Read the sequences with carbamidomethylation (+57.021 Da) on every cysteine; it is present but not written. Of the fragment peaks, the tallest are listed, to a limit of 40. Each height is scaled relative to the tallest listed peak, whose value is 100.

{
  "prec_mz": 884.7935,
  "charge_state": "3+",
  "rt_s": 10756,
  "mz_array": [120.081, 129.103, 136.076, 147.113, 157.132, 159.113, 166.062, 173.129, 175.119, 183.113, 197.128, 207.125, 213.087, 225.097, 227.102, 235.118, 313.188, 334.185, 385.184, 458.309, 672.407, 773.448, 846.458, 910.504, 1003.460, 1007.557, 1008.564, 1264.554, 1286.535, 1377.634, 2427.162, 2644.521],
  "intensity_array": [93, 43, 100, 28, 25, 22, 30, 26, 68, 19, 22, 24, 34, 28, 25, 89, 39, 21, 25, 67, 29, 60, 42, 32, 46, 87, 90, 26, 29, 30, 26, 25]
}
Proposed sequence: ERPGVMFADMELIGVPHTIVIGDR
Estimated confidence: 90%
Modifications: none
Molecular formula: C117H190N32O34S2
Monoisotopic mass: 2651.3564 Da
Mass error: +0.9 ppm
Intensity explained: 39%
Neutral mass: 2651.359 Da
Assignments:
ion	m/z
immonium F	120.081
y9+ iso1	1008.564
y9+	1007.557
y1+	175.119
y7+	773.448
b9+	1003.460
y8+	910.504
y6+	672.407
int VPH	334.185

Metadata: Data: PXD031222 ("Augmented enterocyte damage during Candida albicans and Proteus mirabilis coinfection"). Species listed for the study: Candida albicans and Proteus mirabilis HI4320. Experimental condition: strain: HI4320; medium: KBM cell culture medium; treatment: none (unconditioned medium); time: 5 h. Protease: trypsin. Spectra were acquired on Q Exactive HF.